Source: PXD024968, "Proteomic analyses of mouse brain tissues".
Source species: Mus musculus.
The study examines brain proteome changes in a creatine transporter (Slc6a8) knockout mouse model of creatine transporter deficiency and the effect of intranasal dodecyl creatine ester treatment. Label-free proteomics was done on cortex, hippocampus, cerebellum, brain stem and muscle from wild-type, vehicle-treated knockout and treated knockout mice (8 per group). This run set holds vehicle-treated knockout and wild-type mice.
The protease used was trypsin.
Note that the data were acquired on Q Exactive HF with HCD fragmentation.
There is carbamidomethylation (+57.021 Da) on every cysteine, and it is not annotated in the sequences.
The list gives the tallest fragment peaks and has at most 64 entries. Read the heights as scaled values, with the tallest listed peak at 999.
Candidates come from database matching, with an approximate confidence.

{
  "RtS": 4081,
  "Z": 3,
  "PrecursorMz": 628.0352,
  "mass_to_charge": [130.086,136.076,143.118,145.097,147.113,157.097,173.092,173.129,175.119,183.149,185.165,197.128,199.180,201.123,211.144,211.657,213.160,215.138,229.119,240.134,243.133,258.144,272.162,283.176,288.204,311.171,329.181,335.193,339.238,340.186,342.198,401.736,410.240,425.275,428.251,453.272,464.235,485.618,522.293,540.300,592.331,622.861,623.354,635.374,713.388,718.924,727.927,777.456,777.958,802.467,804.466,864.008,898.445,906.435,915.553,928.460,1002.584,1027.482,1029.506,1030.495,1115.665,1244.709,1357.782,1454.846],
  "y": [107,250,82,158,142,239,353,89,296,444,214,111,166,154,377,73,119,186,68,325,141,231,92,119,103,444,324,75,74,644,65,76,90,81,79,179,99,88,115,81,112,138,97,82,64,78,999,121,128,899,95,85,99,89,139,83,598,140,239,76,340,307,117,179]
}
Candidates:
1. GVTAVPLEISLPLKETSK (confidence 99%)
Modified residues: none
Formula: C85H148N20O27
Calculated monoisotopic mass: 1881.0823 Da
Precursor mass error: +0.8 ppm
Backbone bonds with an ion: 14 of 17
Source protein: Nascent polypeptide-associated complex subunit alpha, muscle-specific form (Naca, P70670)
Residues: 1046-1063
Protein's organism: Mus musculus
Precursor neutral mass: 1881.084 Da
Order taken from the database: G1-V2, P12-L13, T16-S17
Identified fragments:
147.113 y1 +K
335.193 y3 +TS
464.235 y4 +E
592.331 y5 +K
802.467 y7 +PL
401.736 y7++
915.553 y8 +L
1002.584 y9 +S
1115.665 y10 +I
1244.709 y11 +E
622.861 y11++
1357.782 y12 +L
1454.846 y13 +P
727.927 y13++
777.456 y14++ +V
157.097 b2 +GV
258.144 b3 +T
329.181 b4 +A
428.251 b5 +V
130.086 y1-NH3
718.924 y13-H2O++
804.466 y15-NH3++
240.134 b3-H2O
311.171 b4-H2O
410.240 b5-H2O
145.097 int TA-CO
173.092 int TA
173.129 int VT-CO
183.149 int PL-CO
197.128 int VP
201.123 int VT
211.144 int PL
215.138 int LE-CO
243.133 int LE
272.162 int VTA
339.238 int PLK
340.186 int PLE
453.272 int PLEI
540.300 int PLEIS
777.958 y14++ M+1